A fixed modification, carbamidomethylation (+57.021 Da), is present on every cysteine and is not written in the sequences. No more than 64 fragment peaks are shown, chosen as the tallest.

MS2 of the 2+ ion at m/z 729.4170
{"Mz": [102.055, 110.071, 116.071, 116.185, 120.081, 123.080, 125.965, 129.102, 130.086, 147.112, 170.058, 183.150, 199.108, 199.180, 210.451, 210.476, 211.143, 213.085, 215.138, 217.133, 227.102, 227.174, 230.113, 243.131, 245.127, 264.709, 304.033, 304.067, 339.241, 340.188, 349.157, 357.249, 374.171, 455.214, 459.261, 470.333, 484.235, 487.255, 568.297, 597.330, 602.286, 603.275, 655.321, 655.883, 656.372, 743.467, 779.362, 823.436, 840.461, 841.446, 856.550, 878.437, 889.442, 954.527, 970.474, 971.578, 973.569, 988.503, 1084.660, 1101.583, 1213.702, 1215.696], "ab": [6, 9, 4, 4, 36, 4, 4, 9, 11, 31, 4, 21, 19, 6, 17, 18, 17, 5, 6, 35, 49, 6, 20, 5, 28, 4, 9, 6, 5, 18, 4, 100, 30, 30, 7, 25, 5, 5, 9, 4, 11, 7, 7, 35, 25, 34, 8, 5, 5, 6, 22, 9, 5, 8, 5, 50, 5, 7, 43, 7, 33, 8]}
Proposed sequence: FPELDLSSVLPIK, 0.99
Precursor error: +1.2 ppm
Neutral mass: 1456.819 Da
Order not fixed by the main ion series: S7-V9, P11-I12
Ions assigned:
- E immonium, 102.06
- F immonium, 120.08
- y1-H2O, 129.10
- y1-NH3, 130.09
- y1, 147.11
- internal LP-CO, 183.15
- internal PE-CO, 199.11
- internal LP, 211.14
- a2, 217.13
- internal PE, 227.10
- b2, 245.13
- y3-H2O, 339.24
- internal PEL, 340.19
- y3, 357.25
- b3, 374.17
- internal PELD, 455.21
- a4, 459.26
- y4, 470.33
- b4, 487.26
- internal PELDL, 568.30
- b5, 602.29
- y12++, 655.88
- y7, 743.47
- y8, 856.55
- y9, 971.58
- b9, 988.50
- y10, 1084.66
- b10, 1101.58
- y11, 1213.70

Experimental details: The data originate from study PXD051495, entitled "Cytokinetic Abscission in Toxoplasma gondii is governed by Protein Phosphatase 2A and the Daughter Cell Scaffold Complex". Taxon: Toxoplasma gondii. The study characterizes a predicted protein phosphatase 2A complex (PP2A-2) and Daughter Cell Scaffold proteins needed for cytokinetic abscission in Toxoplasma gondii tachyzoites. Co-immunoprecipitation of epitope-tagged PP2A-A2 (myc) and PP2A-C2 (Ty) from conditional knockdown strains, with the parental DiCre strain as control, was analysed by mass spectrometry to find interacting partners, in one biological replicate; the soluble input fraction was also analysed. Cleavage enzyme: trypsin. Acquisition instrument: Q Exactive HF.